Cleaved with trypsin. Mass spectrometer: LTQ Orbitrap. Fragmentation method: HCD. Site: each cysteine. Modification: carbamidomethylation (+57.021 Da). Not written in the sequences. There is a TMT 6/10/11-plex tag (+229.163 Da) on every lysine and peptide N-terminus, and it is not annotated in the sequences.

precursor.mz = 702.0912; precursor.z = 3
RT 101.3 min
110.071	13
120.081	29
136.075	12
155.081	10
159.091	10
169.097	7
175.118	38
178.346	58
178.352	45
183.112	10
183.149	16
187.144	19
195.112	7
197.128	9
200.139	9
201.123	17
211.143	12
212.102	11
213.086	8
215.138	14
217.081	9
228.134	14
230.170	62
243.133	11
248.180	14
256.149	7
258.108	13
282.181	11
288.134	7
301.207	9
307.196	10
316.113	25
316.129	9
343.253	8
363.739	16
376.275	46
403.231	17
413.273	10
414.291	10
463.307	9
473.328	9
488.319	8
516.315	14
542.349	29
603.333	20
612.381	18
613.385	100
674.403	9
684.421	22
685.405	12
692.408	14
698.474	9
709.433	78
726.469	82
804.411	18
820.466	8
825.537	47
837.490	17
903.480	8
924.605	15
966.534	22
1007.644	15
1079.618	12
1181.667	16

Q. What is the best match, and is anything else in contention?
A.
  ALQALVVTLEQPPNLLR, probability 0.99

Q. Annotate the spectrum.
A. {"175.118": "y1", "612.381": "y5", "709.433": "y6", "837.490": "y7", "966.534": "y8", "1079.618": "y9", "301.207": "b1", "414.291": "b2", "542.349": "b3", "613.385": "b4", "726.469": "b5", "825.537": "b6", "924.605": "b7", "692.408": "y6-NH3", "820.466": "y7-NH3", "1007.644": "b8-H2O", "698.474": "a5", "183.112": "int. VT-H2O", "187.144": "int. TL-CO", "195.112": "int. PP", "197.128": "int. TL-H2O", "200.139": "int. NL-CO", "201.123": "int. VT", "212.102": "int. PN", "215.138": "int. TL", "228.134": "int. NL", "243.133": "int. LE", "258.108": "int. EQ", "413.273": "int. LVVT", "230.170": "tag ion"}

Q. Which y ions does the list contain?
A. y1, y5, y6, y7, y8 and y9.

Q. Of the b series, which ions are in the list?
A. b1, b2, b3, b4, b5, b6 and b7.

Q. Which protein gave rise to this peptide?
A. Eukaryotic translation initiation factor 4 gamma 1 (EIF4G1, Q04637, Homo sapiens), residues 1527 to 1543.

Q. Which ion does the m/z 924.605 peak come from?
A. m/z 924.605 is b7: the first 7 residues (ALQALVV), charge 1+.